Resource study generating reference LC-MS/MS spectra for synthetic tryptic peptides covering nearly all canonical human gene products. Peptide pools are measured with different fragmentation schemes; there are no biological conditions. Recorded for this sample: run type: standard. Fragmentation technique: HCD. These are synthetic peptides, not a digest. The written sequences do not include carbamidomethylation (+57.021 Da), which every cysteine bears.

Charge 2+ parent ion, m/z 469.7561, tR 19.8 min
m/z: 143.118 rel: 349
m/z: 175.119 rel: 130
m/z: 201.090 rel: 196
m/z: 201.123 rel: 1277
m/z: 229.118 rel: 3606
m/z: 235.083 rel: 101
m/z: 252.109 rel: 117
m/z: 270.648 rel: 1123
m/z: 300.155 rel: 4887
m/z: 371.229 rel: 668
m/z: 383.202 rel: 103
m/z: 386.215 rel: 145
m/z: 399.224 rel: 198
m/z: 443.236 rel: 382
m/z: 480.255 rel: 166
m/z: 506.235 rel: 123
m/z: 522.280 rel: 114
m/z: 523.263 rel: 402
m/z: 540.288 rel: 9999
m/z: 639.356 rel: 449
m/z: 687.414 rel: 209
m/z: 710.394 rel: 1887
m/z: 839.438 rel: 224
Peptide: VEAVPGGPGR (0.99)
Mods: none
Molecular formula: C40H67N13O13
Monoisotopic mass: 937.4981 Da
Precursor mass error: -0.5 ppm
Share of listed intensity explained: 95%
Residues the ladder does not order: G7-G9
Interpreted peaks: 540.288: y6; 300.155: b3; 229.118: b2; 710.394: y8; 201.123: a2; 270.648: y6^2; 371.229: a4; 639.356: y7; 523.263: y6-NH3; 443.236: y5; 839.438: y9; 399.224: b4; 386.215: y4; 175.119: y1